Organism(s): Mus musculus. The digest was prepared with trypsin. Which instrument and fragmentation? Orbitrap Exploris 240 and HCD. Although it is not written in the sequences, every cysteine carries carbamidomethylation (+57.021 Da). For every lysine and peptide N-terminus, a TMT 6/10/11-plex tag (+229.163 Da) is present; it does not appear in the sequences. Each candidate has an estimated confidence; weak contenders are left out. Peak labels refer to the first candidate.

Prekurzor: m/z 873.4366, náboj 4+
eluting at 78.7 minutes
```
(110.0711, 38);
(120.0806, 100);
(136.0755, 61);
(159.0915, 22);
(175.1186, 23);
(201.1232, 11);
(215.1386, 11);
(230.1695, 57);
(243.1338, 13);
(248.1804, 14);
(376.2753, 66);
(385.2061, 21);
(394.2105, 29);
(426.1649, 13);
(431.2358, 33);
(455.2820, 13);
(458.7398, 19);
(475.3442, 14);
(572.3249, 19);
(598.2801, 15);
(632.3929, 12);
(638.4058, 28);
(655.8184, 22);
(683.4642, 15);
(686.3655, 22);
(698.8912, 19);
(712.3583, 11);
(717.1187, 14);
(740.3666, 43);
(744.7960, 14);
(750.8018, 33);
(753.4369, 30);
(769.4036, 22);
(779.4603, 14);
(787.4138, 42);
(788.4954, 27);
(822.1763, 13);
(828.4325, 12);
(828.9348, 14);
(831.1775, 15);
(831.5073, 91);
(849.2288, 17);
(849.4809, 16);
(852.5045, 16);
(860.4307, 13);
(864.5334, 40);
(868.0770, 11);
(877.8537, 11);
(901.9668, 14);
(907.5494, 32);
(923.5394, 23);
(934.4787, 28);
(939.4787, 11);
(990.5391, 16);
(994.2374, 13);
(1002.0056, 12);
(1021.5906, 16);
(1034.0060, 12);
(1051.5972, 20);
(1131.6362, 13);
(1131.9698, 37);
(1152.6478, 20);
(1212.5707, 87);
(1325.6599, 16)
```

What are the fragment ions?
110.07 -> imm(H), 120.08 -> imm(F), 136.08 -> imm(Y), 230.17 -> intact tag, 376.28 -> y1, 426.16 -> internal-FYD, 475.34 -> y2, 572.32 -> b3, 638.41 -> y3, 686.37 -> b4, 753.44 -> y4, 769.40 -> b5-H2O, 787.41 -> b5, 828.43 -> y13-CH4SO 2+, 828.93 -> y13-CH4SO 2+ iso1, 852.50 -> y5, 860.43 -> y13 2+, 923.54 -> y6, 934.48 -> b6, 1002.01 -> y16-CH4SO 2+, 1034.01 -> y16 2+, 1051.60 -> y7, 1152.65 -> y8, 1212.57 -> b8, 1325.66 -> b9

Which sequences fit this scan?
DVQNTFYDIVAEFGPM[Oxidation]EHTQAVDYVK
Probability correct: 99%
Close rivals: none found

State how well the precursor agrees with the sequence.
The m/z calculates to 873.4365, so the error is +0.1 ppm.

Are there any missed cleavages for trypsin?
No, none.

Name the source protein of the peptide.
NADPH--cytochrome P450 reductase (Por, P37040), residues 639 to 664.